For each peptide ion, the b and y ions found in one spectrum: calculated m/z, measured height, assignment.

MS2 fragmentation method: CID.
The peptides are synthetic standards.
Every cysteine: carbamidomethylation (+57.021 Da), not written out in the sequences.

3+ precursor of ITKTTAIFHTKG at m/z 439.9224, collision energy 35
204.134	4	y2
215.139	14	b2
221.624	8	y4(2+)
295.158	19	y5(2+)
305.182	13	y3
308.687	2	b6(2+)
343.234	5	b3
351.700	16	y6(2+)
365.229	12	b7(2+)
387.219	4	y7(2+)
488.267	29	y9(2+)
507.293	8	b9(2+)
545.329	3	b5
552.314	100	y10(2+)
557.816	2	b10(2+)
589.309	33	y5
602.838	56	y11(2+)
616.366	22	b6
621.864	3	b11(2+)
702.393	5	y6
729.451	10	b7
773.430	4	y7
874.478	2	y8
876.519	3	b8
975.526	5	y9

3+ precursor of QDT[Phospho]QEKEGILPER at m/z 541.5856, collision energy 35
175.119	4	y1
201.111	7	y3(2+)
244.093	9	b2
257.653	11	y4(2+)
304.162	3	y2
314.195	2	y5(2+)
342.706	3	y6(2+)
401.214	100	y3
405.655	2	b6(2+)
407.227	4	y7(2+)
425.107	4	b3
470.176	6	b7(2+)
471.274	7	y8(2+)
498.687	7	b8(2+)
514.298	70	y4
535.796	48	y9(2+)
553.165	2	b4
555.229	4	b9(2+)
599.825	4	y10(2+)
611.771	10	b10(2+)
627.382	9	y5
660.298	2	b11(2+)
682.208	7	b5
684.404	11	y6
690.332	2	y11(2+)
724.819	3	b12(2+)
747.845	3	y12(2+)
810.303	2	b6
813.446	5	y7
996.367	2	b8
1109.451	1	b9

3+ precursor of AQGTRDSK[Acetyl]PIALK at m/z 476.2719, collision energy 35
166.121	2	y3(2+)
200.103	7	b2
271.189	2	y5(2+)
399.758	1	y7(2+)
443.723	4	b8(2+)
444.318	2	y4
541.371	9	y5
585.846	3	y10(2+)
614.356	100	y11(2+)
640.852	1	b12(2+)
678.386	1	y12(2+)

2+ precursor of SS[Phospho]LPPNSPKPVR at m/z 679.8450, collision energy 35
255.038	1	b2
371.240	10	y3
447.761	2	y8(2+)
465.174	1	b4
496.288	100	y9(2+)
552.830	27	y10(2+)
592.789	2	b11(2+)
596.388	6	y5
636.329	5	y11(2+)
763.302	1	b7
894.516	3	y8
988.450	2	b9
991.568	2	y9
1184.571	2	b11

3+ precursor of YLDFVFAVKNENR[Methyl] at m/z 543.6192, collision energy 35
277.155	7	b2
303.178	1	y2
392.182	2	b3
496.270	3	y8(2+)
619.338	9	y10(2+)
676.852	100	y11(2+)
733.394	5	y12(2+)

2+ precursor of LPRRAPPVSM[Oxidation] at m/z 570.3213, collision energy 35
465.253	67	y8(2+)
487.798	100	b9(2+)
546.259	100	y5
594.383	33	b5

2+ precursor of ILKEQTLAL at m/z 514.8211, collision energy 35
203.139	23	y2
227.175	24	b2
316.223	4	y3
355.270	7	b3
413.755	6	b7(2+)
417.271	12	y4
449.274	46	b8(2+)
458.279	6	y8(2+)
484.313	6	b4
545.329	3	y5
612.372	18	b5
674.372	9	y6
713.419	10	b6
802.467	100	y7
826.503	56	b7
897.540	27	b8
915.551	9	y8

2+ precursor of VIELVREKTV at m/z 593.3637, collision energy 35
213.160	16	b2
219.134	13	y2
316.690	3	y5(2+)
342.202	15	b3
347.229	4	y3
355.732	6	b6(2+)
420.253	6	b7(2+)
422.766	8	y7(2+)
455.286	16	b4
476.271	11	y4
484.300	22	b8(2+)
487.287	30	y8(2+)
534.824	100	b9(2+)
543.830	51	y9(2+)
554.355	24	b5
632.373	27	y5
710.456	18	b6
731.441	30	y6
839.499	20	b7
844.525	29	y7
967.594	67	b8
973.568	54	y8
1086.652	2	y9